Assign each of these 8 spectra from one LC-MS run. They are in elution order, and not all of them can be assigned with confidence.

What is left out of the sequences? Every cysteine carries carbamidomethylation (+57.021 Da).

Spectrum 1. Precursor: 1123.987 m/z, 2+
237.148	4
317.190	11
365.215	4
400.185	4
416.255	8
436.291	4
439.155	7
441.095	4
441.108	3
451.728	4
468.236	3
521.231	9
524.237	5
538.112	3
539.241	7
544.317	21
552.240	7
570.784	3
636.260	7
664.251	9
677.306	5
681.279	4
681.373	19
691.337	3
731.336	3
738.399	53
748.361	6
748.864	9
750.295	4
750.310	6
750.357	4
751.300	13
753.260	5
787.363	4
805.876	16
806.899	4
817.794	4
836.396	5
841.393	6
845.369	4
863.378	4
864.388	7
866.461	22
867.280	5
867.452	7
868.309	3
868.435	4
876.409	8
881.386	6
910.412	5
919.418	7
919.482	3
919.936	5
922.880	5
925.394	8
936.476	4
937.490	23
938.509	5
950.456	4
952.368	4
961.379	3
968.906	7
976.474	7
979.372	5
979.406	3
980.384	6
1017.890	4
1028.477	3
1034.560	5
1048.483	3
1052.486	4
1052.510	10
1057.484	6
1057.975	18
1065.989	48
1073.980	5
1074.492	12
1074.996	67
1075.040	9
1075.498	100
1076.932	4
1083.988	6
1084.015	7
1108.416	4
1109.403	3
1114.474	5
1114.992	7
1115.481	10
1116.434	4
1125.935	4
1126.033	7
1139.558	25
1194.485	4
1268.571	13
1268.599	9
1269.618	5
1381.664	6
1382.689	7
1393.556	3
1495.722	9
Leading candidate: [-17.0265]-QSLS[+79.9663]SADNLESDAQGHQVAAR [0.45] or [-17.0265]-QSLSS[+79.9663]ADNLESDAQGHQVAAR [0.45]
Too few site-determining ions to place the modification firmly.
Organism: Homo sapiens
Matched peaks under the best match: y3 +AAR (317.19), y4 +V (416.26), y5 +Q (544.32), y6 +H (681.37), y7 +G (738.40), y8 +Q (866.46), y9 +A (937.49), y10 +D (1052.51), y11 +S (1139.56), y12 +E (1268.60), y13 +L (1381.66), y13^2 (691.34), y14 +N (1495.72), y14^2 (748.36), y15^2 +D (805.88), y16^2 +A (841.39), b9 (979.37), b10 +E (1108.42), y17-NH3^2 (876.41), y18-H3PO4^2 (919.42), b6-H3PO4 (539.24), b9-H3PO4 (881.39), b9-H2O (961.38), prec-H3PO4^2 (1075.00), prec-H2O^2 (1114.99), prec-NH3^2 (1115.48), internal LS[+79.9663]SA (439.16), y14^2 isotope (748.86), b9 isotope (980.38), prec-H3PO4^2 isotope (1075.50)

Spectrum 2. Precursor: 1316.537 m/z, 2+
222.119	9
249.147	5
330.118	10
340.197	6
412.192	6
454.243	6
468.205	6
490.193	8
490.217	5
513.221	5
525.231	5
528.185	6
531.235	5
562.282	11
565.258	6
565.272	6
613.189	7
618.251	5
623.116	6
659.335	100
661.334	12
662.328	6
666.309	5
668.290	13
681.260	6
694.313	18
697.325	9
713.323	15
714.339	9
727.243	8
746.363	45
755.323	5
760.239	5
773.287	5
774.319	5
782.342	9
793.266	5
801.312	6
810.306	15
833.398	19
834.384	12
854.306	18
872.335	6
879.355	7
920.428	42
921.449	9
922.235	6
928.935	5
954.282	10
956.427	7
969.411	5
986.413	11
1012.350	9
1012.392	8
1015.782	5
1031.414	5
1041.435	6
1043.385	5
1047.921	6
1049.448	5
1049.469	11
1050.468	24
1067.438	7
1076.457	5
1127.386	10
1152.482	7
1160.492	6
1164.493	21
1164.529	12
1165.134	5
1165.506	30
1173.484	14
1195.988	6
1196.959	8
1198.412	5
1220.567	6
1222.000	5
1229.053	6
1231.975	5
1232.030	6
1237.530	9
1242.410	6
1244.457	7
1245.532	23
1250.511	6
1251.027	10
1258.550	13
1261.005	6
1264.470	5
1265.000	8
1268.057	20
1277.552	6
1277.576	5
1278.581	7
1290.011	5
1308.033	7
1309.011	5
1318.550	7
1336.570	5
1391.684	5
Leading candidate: GLNTS[+79.9663]QESDDDILDESSSPEGTQK [0.50] or GLNT[+79.9663]SQESDDDILDESSSPEGTQK [0.45]
Too few site-determining ions to place the modification firmly.
Organism: Homo sapiens
Matched peaks under the best match: y5 (562.28), y6 +P (659.34), y7 +S (746.36), y8 +S (833.40), y9 +S (920.43), y10 +E (1049.47), y11 +D (1164.49), y12 +L (1277.58), b6 (681.26), b7 +E (810.31), b9 +SD (1012.35), b10 +D (1127.39), b11 +D (1242.41), b7-NH3 (793.27), prec-NH3^2 (1308.03), y11 isotope (1165.51), y12 isotope (1278.58)

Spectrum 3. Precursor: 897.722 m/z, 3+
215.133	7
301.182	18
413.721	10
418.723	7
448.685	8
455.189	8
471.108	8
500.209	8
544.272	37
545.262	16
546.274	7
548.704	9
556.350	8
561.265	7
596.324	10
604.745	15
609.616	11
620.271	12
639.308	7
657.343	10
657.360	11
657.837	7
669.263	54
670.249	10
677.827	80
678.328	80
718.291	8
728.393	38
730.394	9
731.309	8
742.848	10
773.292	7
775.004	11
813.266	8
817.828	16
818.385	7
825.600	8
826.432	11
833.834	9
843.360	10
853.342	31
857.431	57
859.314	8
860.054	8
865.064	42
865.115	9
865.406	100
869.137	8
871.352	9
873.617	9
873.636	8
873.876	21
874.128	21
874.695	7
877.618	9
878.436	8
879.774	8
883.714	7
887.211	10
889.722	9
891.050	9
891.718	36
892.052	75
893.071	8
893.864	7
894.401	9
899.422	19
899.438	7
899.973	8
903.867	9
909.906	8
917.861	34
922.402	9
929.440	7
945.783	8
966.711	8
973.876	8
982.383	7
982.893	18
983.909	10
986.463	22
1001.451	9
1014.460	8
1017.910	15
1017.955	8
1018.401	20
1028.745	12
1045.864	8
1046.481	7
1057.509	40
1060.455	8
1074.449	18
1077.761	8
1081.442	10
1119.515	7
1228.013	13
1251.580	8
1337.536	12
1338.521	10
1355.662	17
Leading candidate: T[+79.9663]HTDSSEKELEPEAAEEALENGPK [0.80] or THTDS[+79.9663]SEKELEPEAAEEALENGPK [0.05]
Too few site-determining ions to place the modification firmly.
Organism: Homo sapiens
Matched peaks under the best match: y3 +GPK (301.18), y5 +EN (544.27), y6 +L (657.36), y7 +A (728.39), y8 +E (857.43), y9 +E (986.46), y10 +A (1057.51), y13^2 +PEA (677.83), b10^2 (604.75), b11 +E (1337.54), b11^2 (669.26), b14^2 +PEA (817.83), b15^2 +A (853.34), b16^2 +E (917.86), b17^2 +E (982.38), b18^2 +A (1017.91), b19^2 +L (1074.45), b11-H3PO4^2 (620.27), b13-H2O^2 (773.29), b17-NH3^2 (973.88), prec-H3PO4^3 (865.06), prec-H2O^3 (891.72), prec-NH3^3 (892.05), y13^2 isotope (678.33), prec-H3PO4^3 isotope (865.41)

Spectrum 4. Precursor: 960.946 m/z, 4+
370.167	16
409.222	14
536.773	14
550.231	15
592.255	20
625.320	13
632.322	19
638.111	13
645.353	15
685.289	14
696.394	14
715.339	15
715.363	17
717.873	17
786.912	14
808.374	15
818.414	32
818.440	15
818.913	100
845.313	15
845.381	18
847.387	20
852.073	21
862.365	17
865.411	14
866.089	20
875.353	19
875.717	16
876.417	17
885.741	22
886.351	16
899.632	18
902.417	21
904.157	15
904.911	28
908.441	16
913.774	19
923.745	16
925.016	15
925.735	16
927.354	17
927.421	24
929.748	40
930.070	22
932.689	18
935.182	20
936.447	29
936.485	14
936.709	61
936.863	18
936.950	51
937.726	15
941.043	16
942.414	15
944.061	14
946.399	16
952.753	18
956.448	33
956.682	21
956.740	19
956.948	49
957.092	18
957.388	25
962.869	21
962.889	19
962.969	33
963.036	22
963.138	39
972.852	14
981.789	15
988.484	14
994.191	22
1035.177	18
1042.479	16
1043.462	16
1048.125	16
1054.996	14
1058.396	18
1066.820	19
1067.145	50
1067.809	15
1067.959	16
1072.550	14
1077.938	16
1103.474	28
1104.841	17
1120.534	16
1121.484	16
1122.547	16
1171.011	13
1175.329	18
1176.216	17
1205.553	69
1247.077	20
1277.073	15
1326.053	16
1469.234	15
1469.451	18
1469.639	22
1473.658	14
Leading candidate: NIS[+79.9663]AGSLGSLLGHHHGQGAESDPHVTEPLM[+15.9949]GGVPETR [0.25] or NISAGS[+79.9663]LGSLLGHHHGQGAESDPHVTEPLM[+15.9949]GGVPETR [0.20] or NISAGSLGS[+79.9663]LLGHHHGQGAESDPHVTEPLM[+15.9949]GGVPETR [0.10]
Too few site-determining ions to place the modification firmly.
Matched peaks under the best match: y7 (715.36), y10 +PLM[+15.9949] (1072.55), y10^2 (536.77), y15^2 (818.41), y24^3 (852.07), b18^2 (902.42), b22^2 (1103.47), b27^3 (923.75), y8-NH3 (845.38), b7-H3PO4 (625.32), b17-NH3^2 (865.41), prec-H3PO4^4 (936.45), prec-H2O^4 (956.45), prec-NH3^4 (956.68)

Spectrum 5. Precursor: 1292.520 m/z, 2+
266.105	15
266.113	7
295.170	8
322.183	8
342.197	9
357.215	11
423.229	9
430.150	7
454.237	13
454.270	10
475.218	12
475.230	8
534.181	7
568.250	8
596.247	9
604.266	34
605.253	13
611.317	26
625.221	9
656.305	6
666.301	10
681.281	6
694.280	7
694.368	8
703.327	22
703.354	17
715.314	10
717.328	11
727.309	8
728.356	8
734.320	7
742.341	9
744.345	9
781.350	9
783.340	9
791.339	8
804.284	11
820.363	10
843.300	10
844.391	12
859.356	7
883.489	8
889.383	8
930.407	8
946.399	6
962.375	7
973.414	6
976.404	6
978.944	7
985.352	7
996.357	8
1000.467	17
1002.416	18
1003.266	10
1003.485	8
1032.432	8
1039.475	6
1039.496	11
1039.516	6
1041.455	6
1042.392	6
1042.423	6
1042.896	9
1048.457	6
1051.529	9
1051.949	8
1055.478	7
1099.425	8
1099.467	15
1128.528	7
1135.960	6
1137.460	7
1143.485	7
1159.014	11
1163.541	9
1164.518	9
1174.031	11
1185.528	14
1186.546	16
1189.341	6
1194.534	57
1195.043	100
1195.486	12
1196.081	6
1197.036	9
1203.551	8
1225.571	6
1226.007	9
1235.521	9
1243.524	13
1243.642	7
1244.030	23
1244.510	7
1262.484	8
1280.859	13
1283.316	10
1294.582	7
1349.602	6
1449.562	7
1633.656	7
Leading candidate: KANAPEMLS[+79.9663]DGEYIS[+79.9663]DVEEGNR [0.90]
PTMs: phosphorylation on S9 and phosphorylation on S15; Calculated monoisotopic mass: 2583.0237 Da; Explained intensity: 21%; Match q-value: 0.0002; Organism: Homo sapiens
Matched peaks: y4 (475.23), y5 +E (604.27), y6 +V (703.33), y8 +S[+79.9663]D (985.35), b6 (611.32), b7 +M (742.34), b10 +LS[+79.9663]D (1137.46), y9-H3PO4 (1000.47), y10-H3PO4 (1163.54), y12-H3PO4 (1349.60), y17-H2O^2 (1042.90), b10-H3PO4 (1039.50), b12-H3PO4 (1225.57), b14-H2O^2 (791.34), b20-H3PO4^2 (1099.47), prec-H3PO4^2 (1243.52), prec-H3PO4^2 isotope (1244.03)

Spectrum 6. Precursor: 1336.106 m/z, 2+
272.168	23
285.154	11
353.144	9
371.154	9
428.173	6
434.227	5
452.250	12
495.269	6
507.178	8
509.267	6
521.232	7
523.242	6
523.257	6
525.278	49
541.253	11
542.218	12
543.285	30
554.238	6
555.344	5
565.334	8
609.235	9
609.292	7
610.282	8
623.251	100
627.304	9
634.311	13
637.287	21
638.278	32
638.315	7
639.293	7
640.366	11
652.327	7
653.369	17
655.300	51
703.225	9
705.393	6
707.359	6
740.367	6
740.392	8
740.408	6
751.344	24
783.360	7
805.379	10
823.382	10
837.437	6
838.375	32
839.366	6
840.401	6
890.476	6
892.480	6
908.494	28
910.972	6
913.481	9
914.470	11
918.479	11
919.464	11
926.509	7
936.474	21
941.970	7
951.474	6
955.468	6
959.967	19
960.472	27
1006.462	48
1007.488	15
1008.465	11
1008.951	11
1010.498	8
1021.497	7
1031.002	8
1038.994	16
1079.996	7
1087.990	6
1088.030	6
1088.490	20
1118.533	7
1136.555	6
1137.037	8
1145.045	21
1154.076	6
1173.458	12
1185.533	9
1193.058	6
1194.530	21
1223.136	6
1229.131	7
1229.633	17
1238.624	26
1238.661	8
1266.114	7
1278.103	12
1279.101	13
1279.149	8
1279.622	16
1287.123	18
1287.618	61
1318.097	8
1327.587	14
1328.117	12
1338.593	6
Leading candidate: GLNPDGTPALSTLGGFS[+79.9663]PASKPSS[+79.9663]PR [0.85]
PTMs: phosphorylation on S17 and phosphorylation on S24; Calculated monoisotopic mass: 2670.2092 Da; Explained intensity: 48%; Organism: Homo sapiens
Matched peaks: y2 +PR (272.17), y5 +PSS[+79.9663] (623.25), y6 +K (751.34), y7 +S (838.38), y9 +PA (1006.46), y10 +S[+79.9663] (1173.46), y19^2 (1008.95), y21^2 +GT (1087.99), b3 +GLN (285.15), b7 (655.30), b9 +PA (823.38), b10 +L (936.47), y5-H3PO4 (525.28), y6-H3PO4 (653.37), y7-H3PO4 (740.41), y9-H3PO4 (908.49), y19-H3PO4^2 (959.97), y20-H3PO4^2 (1010.50), y21-H3PO4^2 (1038.99), y23-H3PO4^2 (1145.05), b7-H2O (637.29), b7-NH3 (638.28), b9-H2O (805.38), a7 (627.30), prec-H3PO4^2 (1287.12), prec-NH3^2 (1327.59), internal PDGT (371.15), y19-H3PO4^2 isotope (960.47)

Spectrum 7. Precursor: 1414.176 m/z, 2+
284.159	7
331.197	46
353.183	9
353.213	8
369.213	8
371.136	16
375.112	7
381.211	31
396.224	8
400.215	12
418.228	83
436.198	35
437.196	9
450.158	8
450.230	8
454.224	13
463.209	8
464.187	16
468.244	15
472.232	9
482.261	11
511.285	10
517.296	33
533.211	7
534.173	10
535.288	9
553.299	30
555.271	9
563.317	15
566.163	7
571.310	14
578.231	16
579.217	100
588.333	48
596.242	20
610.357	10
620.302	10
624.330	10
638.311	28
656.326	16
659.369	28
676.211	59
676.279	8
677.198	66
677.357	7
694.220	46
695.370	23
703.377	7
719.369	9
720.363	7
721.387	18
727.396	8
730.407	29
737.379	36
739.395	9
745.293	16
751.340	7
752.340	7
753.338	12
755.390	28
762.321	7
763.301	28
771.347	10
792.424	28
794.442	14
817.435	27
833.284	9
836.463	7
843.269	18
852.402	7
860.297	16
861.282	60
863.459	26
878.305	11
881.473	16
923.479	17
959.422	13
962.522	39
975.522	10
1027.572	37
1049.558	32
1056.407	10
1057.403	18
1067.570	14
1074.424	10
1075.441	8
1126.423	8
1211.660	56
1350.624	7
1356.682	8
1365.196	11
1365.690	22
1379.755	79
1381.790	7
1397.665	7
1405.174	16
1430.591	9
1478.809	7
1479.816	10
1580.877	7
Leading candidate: QPS[+79.9663]WDPSPVSSTVPAPSPLSAAAVSPSK [0.99]
PTMs: phosphorylation on S3; Calculated monoisotopic mass: 2826.3477 Da; Explained intensity: 55%; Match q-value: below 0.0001; Organism: Homo sapiens
Matched peaks: y3 +PSK (331.20), y4 +S (418.23), y5 +V (517.30), y6 +A (588.33), y7 +A (659.37), y8 +A (730.41), y9 +S (817.44), y11 +PL (1027.57), y13 +PS (1211.66), y15 +PA (1379.76), y16 +V (1478.81), y21^2 (975.52), y23^2 +PS (1067.57), b5 (694.22), b7 +PS (878.31), b9 +PV (1074.42), y4-H2O (400.22), y6-NH3 (571.31), b5-H3PO4 (596.24), b5-H2O (676.21), b5-NH3 (677.20), b7-H2O (860.30), b7-NH3 (861.28), b9-H2O (1056.41), b9-NH3 (1057.40), b13-H3PO4 (1350.62), b13-H2O (1430.59), prec-H3PO4^2 (1365.20), prec-H2O^2 (1405.17), internal SPV (284.16), internal PAPS (353.18), internal TVPA (369.21), internal PSPV (381.21), internal PAPSP (450.23), internal PSPVS (468.24), internal PSPLS (482.26), internal PLSAAA (511.29), internal PSPLSA (553.30), internal PSPVSS (555.27), internal PAPSPL (563.32), internal PS[+79.9663]WD (566.16), prec-H3PO4^2 isotope (1365.69), y16 isotope (1479.82)

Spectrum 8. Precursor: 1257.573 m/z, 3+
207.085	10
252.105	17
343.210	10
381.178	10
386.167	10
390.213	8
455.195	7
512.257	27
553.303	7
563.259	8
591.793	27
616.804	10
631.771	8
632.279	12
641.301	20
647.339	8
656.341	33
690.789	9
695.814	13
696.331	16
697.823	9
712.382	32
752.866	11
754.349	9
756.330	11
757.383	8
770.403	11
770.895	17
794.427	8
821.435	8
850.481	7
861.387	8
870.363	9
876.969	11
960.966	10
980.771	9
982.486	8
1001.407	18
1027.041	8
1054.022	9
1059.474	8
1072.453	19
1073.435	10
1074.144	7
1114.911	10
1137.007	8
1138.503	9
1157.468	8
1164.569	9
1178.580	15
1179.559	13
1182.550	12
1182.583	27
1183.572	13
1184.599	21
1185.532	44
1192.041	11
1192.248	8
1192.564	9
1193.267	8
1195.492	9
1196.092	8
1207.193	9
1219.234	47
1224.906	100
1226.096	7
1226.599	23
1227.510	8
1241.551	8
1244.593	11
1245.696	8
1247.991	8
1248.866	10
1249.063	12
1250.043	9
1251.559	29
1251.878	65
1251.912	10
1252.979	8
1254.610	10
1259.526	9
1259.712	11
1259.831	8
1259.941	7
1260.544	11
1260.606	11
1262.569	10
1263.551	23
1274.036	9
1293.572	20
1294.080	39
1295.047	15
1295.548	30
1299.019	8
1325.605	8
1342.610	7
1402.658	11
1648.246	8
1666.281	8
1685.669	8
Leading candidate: HNLFEDNMALPSES[+79.9663]VSS[+79.9663]LTDLKPPTGSNQASPAR [0.25] or HNLFEDNMALPSES[+79.9663]VS[+79.9663]SLTDLKPPTGSNQASPAR [0.20] or HNLFEDNMALPSESVS[+79.9663]S[+79.9663]LTDLKPPTGSNQASPAR [0.15] or HNLFEDNMALPS[+79.9663]ES[+79.9663]VSSLTDLKPPTGSNQASPAR [0.05]
Too few site-determining ions to place the modification firmly.
Matched peaks under the best match: y3 +PAR (343.21), y12 (1182.58), y12^2 (591.79), y14^2 +LK (712.38), y17^2 +LTD (876.97), y21^2 (1137.01), y24^2 +PSE (1293.57), b2 +HN (252.11), b4 +LF (512.26), b5 +E (641.30), b6 +D (756.33), b7 +N (870.36), b8 +M (1001.41), b9 +A (1072.45), b10 +L (1185.53), b22^2 (1295.05), y12-H2O (1164.57), y24-H3PO4^2 (1244.59), prec-H3PO4^3 (1224.91), prec-H2O^3 (1251.56), prec-NH3^3 (1251.88), y24^2 isotope (1294.08), b22^2 isotope (1295.55)

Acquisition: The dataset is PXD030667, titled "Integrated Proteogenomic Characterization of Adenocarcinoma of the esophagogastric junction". The sample was prepared from Homo sapiens. Peptides were generated by digestion with trypsin. Acquisition was done on autoflex.